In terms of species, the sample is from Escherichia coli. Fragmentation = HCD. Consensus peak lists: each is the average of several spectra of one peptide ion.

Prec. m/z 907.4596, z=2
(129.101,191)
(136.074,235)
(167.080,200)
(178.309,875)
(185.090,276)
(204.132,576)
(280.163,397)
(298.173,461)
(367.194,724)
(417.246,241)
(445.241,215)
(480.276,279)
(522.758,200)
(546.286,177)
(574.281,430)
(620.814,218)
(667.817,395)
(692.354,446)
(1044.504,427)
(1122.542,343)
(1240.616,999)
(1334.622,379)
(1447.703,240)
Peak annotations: 129.101 y1-H2O, 136.074 immonium Y, 167.080 b2-H2O, 185.090 b2, 204.132 y2, 280.163 b3-H2O, 298.173 b3, 367.194 y3, 417.246 a4, 445.241 b4, 480.276 y4, 522.758 y10(2+), 546.286 a5, 574.281 b5, 620.814 y12(2+), 667.817 b13(2+), 692.354 y6, 1044.504 y10, 1122.542 b11, 1240.616 y12, 1334.622 b13, 1447.703 b14
Call: PSLFEPVHGSAPDIYGK, 0.99
Chemical formula: C84H124N20O25
Monoisotopic mass: 1812.9046 Da
Protein match: D-malate dehydrogenase [decarboxylating] (dmlA, P76251)
Protein positions: 276-292
Protein's organism: Escherichia coli
Residues whose order the peaks leave open: P1-S2, P6-V7, H8-A11, P12-D13, G16-K17